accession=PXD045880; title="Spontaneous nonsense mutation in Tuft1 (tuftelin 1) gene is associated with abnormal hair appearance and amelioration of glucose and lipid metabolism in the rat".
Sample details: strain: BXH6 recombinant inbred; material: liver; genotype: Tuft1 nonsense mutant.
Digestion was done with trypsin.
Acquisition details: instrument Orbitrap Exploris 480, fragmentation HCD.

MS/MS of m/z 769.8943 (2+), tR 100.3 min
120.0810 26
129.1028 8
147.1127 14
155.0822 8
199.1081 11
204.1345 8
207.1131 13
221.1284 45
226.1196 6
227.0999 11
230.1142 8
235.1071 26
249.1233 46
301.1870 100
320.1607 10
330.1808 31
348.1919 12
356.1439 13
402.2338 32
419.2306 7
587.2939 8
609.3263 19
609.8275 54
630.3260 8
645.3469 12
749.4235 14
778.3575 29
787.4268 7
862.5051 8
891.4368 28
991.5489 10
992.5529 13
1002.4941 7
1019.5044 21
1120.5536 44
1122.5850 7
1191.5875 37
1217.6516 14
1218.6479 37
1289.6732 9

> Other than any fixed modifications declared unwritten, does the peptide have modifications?
Yep: methylthio (MMTS) blocking on C8.

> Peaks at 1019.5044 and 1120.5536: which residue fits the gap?
They sit 101.0492 apart, and that matches threonine (T) (residue mass 101.0477).

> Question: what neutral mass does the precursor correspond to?
1537.774 Da; that is (m/z − 1.00728) times 2.

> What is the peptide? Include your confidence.
FSIATQIC[Methylthio]NITPGK [confident]

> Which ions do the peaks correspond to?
[(120.0810, "Imm-F"), (129.1028, "y1-18"), (147.1127, "y1"), (155.0822, "PG internal"), (199.1081, "TP internal"), (204.1345, "y2"), (207.1131, "a2"), (230.1142, "TQ internal"), (235.1071, "b2"), (301.1870, "y3"), (330.1808, "b3-18"), (348.1919, "b3"), (402.2338, "y4"), (419.2306, "b4"), (587.2939, "y11-18^2"), (630.3260, "b6-18"), (778.3575, "y7"), (891.4368, "y8"), (1019.5044, "y9"), (1120.5536, "y10"), (1191.5875, "y11")]
Probably mixed in: TFAPEEISAMVLTK/2 at m/z 768.91, with b2 249.1233, b3 320.1607, y7 749.4235, y8 862.5051, y9 991.5489, y11 1217.6516